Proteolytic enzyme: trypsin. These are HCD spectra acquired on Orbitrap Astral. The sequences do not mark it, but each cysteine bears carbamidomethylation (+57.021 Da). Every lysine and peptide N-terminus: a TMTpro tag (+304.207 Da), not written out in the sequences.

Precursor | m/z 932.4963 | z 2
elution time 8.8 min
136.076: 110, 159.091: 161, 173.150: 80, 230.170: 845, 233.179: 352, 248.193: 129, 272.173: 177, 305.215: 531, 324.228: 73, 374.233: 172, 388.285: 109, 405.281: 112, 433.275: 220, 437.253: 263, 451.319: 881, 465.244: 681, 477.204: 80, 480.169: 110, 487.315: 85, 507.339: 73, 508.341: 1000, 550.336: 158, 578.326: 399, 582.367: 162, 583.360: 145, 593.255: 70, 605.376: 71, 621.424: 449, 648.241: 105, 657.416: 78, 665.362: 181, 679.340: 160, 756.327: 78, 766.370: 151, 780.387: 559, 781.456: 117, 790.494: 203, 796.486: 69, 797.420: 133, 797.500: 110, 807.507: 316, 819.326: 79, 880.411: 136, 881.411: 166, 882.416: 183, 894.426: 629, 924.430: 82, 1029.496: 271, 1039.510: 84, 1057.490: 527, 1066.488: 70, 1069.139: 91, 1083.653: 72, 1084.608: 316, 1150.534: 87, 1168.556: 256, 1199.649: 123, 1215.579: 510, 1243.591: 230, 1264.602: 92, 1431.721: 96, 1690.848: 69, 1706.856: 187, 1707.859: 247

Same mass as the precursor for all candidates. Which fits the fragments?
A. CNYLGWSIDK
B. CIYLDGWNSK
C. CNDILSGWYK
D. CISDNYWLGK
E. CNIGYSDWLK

Answer: D, CISDNYWLGK.

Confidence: very high, 99%
Identified fragments: 451.319 is y1; 508.341 is y2; 621.424 is y3; 807.507 is y4; 1084.608 is y6; 1199.649 is y7; 465.244 is b1; 578.326 is b2; 665.362 is b3; 780.387 is b4; 894.426 is b5; 1057.490 is b6; 437.253 is a1; 550.336 is a2; 1029.496 is a6; 480.169 is SDNY internal; 136.076 is imm Y; 159.091 is imm W; 305.215 is cleaved tag